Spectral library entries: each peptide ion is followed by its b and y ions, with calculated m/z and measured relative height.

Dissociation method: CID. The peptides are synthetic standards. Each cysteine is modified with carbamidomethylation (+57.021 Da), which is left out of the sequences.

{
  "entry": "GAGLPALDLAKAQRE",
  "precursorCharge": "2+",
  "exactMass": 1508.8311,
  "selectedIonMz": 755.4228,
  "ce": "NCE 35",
  "peaks": [[299.171, 27, "b4"], [304.162, 13, "y2"], [396.224, 7, "b5"], [408.240, 4, "y7++"], [432.220, 31, "y3"], [467.261, 23, "b6"], [503.257, 154, "y4"], [504.298, 22, "b11++"], [522.296, 28, "y9++"], [557.814, 16, "y10++"], [580.345, 27, "b7"], [603.846, 1, "b13++"], [606.341, 999, "y11++"], [631.352, 117, "y5"], [662.883, 46, "y12++"], [681.896, 51, "b14++"], [691.394, 105, "y13++"], [695.372, 44, "b8"], [702.389, 110, "y6"], [726.912, 6, "y14++"], [808.456, 18, "b9"], [815.473, 181, "y7"], [879.493, 35, "b10"], [930.500, 168, "y8"], [1007.588, 28, "b11"], [1043.584, 76, "y9"], [1078.625, 27, "b12"], [1114.621, 45, "y10"], [1206.684, 15, "b13"], [1211.674, 585, "y11"], [1324.758, 1, "y12"], [1362.785, 1, "b14"], [1381.780, 2, "y13"]]
}

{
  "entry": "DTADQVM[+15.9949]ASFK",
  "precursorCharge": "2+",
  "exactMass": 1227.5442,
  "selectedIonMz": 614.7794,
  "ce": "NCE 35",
  "peaks": [[217.082, 127, "b2"], [288.119, 68, "b3"], [294.181, 254, "y2"], [300.147, 2, "y5++"], [381.213, 413, "y3"], [403.146, 200, "b4"], [413.710, 94, "y7++"], [452.250, 567, "y4"], [471.223, 85, "y8++"], [506.742, 999, "y9++"], [531.205, 257, "b5"], [557.266, 78, "y10++"], [599.286, 891, "y5"], [630.273, 330, "b6"], [698.354, 701, "y6"], [777.308, 236, "b7"], [826.413, 481, "y7"], [848.345, 214, "b8"], [935.378, 201, "b9"], [941.440, 868, "y8"], [1012.477, 452, "y9"], [1082.446, 105, "b10"]]
}

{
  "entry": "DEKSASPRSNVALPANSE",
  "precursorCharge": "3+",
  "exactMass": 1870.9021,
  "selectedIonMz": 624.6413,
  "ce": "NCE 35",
  "peaks": [[187.090, 5, "b3++"], [235.092, 51, "y2"], [245.077, 77, "b2"], [266.124, 1, "b5++"], [349.135, 17, "y3"], [358.167, 28, "b7++"], [373.172, 8, "b3"], [420.173, 12, "y4"], [436.217, 10, "b8++"], [460.204, 16, "b4"], [517.225, 563, "y5"], [531.241, 40, "b5"], [536.755, 52, "b10++"], [579.299, 62, "y11++"], [586.289, 114, "b11++"], [618.273, 79, "b6"], [621.807, 3, "b12++"], [630.309, 16, "y6"], [671.341, 14, "y13++"], [678.349, 999, "b13++"], [701.346, 45, "y7"], [715.326, 14, "b7"], [726.876, 32, "b14++"], [762.394, 165, "b15++"], [800.415, 17, "y8"], [814.424, 107, "y16++"], [819.416, 283, "b16++"], [862.932, 378, "b17++"], [871.427, 17, "b8"], [878.945, 2, "y17++"], [914.458, 8, "y9"], [1001.490, 8, "y10"], [1242.607, 1, "b12"], [1355.691, 3, "b13"]]
}